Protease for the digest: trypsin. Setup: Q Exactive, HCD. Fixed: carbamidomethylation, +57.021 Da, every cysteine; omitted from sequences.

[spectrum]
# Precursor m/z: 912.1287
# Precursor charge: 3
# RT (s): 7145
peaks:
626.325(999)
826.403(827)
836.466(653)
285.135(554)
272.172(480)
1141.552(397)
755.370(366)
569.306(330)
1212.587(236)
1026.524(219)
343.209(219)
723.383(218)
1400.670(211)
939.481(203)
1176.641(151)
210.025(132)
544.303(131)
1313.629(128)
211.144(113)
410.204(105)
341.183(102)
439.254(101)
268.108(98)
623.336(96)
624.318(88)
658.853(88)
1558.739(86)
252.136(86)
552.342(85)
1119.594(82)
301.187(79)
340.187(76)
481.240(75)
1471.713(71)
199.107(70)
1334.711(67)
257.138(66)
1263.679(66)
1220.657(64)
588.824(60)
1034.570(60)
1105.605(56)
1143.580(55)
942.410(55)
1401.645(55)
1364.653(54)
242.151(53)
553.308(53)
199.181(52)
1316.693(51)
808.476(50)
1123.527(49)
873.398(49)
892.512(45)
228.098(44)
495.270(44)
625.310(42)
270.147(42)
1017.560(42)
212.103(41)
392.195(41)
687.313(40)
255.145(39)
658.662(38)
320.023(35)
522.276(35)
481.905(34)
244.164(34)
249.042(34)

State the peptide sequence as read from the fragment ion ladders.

Converting the precursor at m/z 912.1287 (3+) to neutral mass gives 2733.364 Da.

y ions: C-terminus first, starting mass water plus a proton (19.018):
y2 272.172: +253.154 = a mass that would fit P + R
y3 343.209: +71.037 = A
y5 569.306: +226.097 = a mass that would fit E + P
y6 626.325: +57.019 = G
y7 755.370: +129.045 = E
y8 826.403: +71.033 = A
y9 939.481: +113.078 = L/I
y10 1026.524: +87.043 = S
y11 1141.552: +115.028 = D
y12 1212.587: +71.035 = A
y13 1313.629: +101.042 = T
y14 1400.670: +87.041 = S
y15 1471.713: +71.043 = A
y16 1558.739: +87.026 = S
Remaining mass between the last y ion and MH+: 1175.63 = an open gap

Start at 1.007 (a proton) and follow the b series from the N-terminus:
b2 285.135: +284.128 = a mass that would fit F + H
b4 495.270: +210.135 = a mass that would fit L/I + P
b5 624.318: +129.048 = E
b6 723.383: +99.065 = V
b7 836.466: +113.083 = L/I
b9 1034.570: +198.104 = a mass that would fit P + T
b10 1105.605: +71.035 = A
b11 1176.641: +71.036 = A
b12 1263.679: +87.038 = S
b13 1334.711: +71.032 = A

Partial sequence: {284.128}{210.135}EVL{198.104}AASASTADSLAEG{226.097}A{253.154}. Each L may be isoleucine.

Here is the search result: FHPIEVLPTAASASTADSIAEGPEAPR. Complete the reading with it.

FH weighs 284.127, for the gap of 284.128.
PI weighs 210.137, for the gap of 210.135.
PT weighs 198.100, for the gap of 198.104.
PE weighs 226.095, for the gap of 226.097.
PR weighs 253.154, for the gap of 253.154.
The peptide's calculated mass is 2733.361 Da.

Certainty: confident
Peak assignments: 199.107 (int PT) | 211.144 (int PI) | 252.136 (int PTA-H2O) | 255.145 (y2-NH3+) | 257.138 (a2+) | 270.147 (int PTA) | 272.172 (y2+) | 285.135 (b2+) | 340.187 (int PIE) | 341.183 (int PTAA) | 343.209 (y3+) | 439.254 (int PIEV) | 495.270 (b4+) | 544.303 (b10-H2O++) | 552.342 (int PIEVL) | 553.308 (b10++) | 569.306 (y5+) | 588.824 (b11++) | 623.336 (b12-H2O++) | 624.318 (b5+) | 626.325 (y6+) | 658.853 (b13-H2O++) | 723.383 (b6+) | 755.370 (y7+) | 808.476 (a7+) | 826.403 (y8+) | 836.466 (b7+) | 939.481 (y9+) | 1026.524 (y10+) | 1034.570 (b9+) | 1105.605 (b10+) | 1123.527 (y11-H2O+) | 1141.552 (y11+) | 1176.641 (b11+) | 1212.587 (y12+) | 1263.679 (b12+) | 1313.629 (y13+) | 1316.693 (b13-H2O+) | 1334.711 (b13+) | 1400.670 (y14+) | 1471.713 (y15+) | 1558.739 (y16+)